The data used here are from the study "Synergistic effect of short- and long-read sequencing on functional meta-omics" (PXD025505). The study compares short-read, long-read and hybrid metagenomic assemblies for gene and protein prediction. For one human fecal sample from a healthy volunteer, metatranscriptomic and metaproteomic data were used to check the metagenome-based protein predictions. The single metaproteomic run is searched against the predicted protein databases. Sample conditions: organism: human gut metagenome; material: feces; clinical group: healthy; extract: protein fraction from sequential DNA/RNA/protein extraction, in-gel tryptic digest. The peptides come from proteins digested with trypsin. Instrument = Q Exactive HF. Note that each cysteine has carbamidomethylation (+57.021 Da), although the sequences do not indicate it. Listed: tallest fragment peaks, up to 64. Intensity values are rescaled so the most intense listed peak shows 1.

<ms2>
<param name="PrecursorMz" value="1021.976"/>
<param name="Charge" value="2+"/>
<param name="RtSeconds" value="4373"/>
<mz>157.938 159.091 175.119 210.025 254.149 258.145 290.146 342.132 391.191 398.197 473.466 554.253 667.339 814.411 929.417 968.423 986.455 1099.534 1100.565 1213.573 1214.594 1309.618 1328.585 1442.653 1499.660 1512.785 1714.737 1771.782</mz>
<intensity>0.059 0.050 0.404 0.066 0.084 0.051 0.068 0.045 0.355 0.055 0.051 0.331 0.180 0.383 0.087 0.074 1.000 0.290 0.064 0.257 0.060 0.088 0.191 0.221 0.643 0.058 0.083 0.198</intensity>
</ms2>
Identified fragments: y1 = 175.119; y2 = 290.146; y3 = 391.191; y4 = 554.253; y5 = 667.339; y6 = 814.411; y8 = 986.455; y9 = 1099.534; y10 = 1213.573; y12 = 1442.653; y13 = 1499.660; y15 = 1714.737; y16 = 1771.782; b3-H2O = 254.149; b5-H2O = 398.197; int. SIG = 258.145
Candidate sequences:
* ASIGSQGNDNIGDFLYTDR [99%]
Calculated monoisotopic mass: 2041.9341 Da
Matched intensity: 84%
Bonds covered: 13 of 18
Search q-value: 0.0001
Measured neutral mass: 2041.937 Da
Order not shown by the fragments: A1-I3, S5-Q6, N8-D9, G12-D13